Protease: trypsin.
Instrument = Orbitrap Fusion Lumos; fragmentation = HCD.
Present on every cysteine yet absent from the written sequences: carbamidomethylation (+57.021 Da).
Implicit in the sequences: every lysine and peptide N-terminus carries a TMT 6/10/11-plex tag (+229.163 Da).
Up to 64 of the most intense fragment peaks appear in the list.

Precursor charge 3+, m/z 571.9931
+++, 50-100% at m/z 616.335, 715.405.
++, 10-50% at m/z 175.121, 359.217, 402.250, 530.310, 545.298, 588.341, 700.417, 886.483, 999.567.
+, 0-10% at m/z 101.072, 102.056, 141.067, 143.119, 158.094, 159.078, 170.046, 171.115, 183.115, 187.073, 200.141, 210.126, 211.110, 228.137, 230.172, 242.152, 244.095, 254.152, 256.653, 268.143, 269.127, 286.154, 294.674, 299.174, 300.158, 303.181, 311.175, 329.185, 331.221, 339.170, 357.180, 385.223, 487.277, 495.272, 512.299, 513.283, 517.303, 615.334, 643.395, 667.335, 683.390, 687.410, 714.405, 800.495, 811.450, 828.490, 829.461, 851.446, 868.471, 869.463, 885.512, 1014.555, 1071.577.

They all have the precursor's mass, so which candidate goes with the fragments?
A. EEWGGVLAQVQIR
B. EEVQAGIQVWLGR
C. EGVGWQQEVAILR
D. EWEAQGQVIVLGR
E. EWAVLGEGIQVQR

E - EWAVLGEGIQVQR. How many b and y ions match? 4 for A, 3 for B, 3 for C, 3 for D and 17 for E.

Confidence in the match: high
Ions assigned:
y1+	175.12
y2+	303.18
y3+	402.25
y4+	530.31
y5+	643.40
y6+	700.42
y7+	829.46
y8+	886.48
y9+	999.57
b1+	359.22
b2+	545.30
b3+	616.34
b4+	715.41
b5+	828.49
b6+	885.51
b7+	1014.56
b8+	1071.58
y1-NH3+	158.09
y2-NH3+	286.15
y3-NH3+	385.22
y4-H2O+	512.30
y4-NH3+	513.28
y6-NH3+	683.39
y7-H2O+	811.45
y8-H2O+	868.47
y8-NH3+	869.46
a1+	331.22
a2+	517.30
a3+	588.34
a4+	687.41
a5+	800.50
internal AV-CO	143.12
internal GE-CO	159.08
internal AV	171.12
internal GE	187.07
internal QV-CO	200.14
internal QV	228.14
internal IQ	242.15
internal GEG	244.10
internal GIQ	299.17
internal LGE	300.16
internal LGEG	357.18
immonium Q	101.07
immonium E	102.06
tag ion	230.17